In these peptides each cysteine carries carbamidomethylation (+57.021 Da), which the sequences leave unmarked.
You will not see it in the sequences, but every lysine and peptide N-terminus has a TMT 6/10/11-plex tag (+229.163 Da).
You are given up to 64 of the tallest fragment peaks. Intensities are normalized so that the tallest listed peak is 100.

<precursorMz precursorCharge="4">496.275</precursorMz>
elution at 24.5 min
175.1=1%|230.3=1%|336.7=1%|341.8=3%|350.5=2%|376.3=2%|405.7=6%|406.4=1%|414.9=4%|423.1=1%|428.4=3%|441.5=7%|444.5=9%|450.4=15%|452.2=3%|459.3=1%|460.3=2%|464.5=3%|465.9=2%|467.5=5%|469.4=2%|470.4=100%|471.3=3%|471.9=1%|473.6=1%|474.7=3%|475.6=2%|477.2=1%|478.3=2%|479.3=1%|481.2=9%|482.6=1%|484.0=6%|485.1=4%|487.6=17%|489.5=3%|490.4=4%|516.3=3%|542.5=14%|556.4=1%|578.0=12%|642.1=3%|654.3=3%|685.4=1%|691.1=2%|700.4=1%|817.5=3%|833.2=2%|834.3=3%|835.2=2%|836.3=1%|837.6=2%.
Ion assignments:
m/z 444.5: y7^2+
m/z 578.0: y10^2+ +AVP
m/z 642.1: y11^2+ +Q
m/z 516.3: b4
m/z 450.4: b8^2+
m/z 542.5: y9^2+ or y15^3+
Best hit: GATGPSQAVPPVEHHLR, 99%
Elemental formula: C84[13C]4H141N26[15N]O25
Calculated monoisotopic mass: 1981.0696 Da
Backbone bonds with an ion: 5 of 16
Protein: Hexosaminidase D (HEXD, Q8WVB3)
Organism: Homo sapiens
Measured neutral mass: 1981.071 Da
Stretches of unproven order: G1-G4, P5-S6, V9-P10, P11-R17

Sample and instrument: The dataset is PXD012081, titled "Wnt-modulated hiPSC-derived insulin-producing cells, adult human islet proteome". The sample material stems from Homo sapiens. Conditions of this sample: run type: fraction series; material: hiPSC-derived pancreatic endocrine cells and adult pancreatic islets (mixed in TMT pool); extract: basic pH reversed-phase peptide fraction. The proteins were cleaved with trypsin. Fragment spectra were generated by CID and measured on Orbitrap Fusion. Fragments were measured at unit resolution, so match them within 0.5 m/z.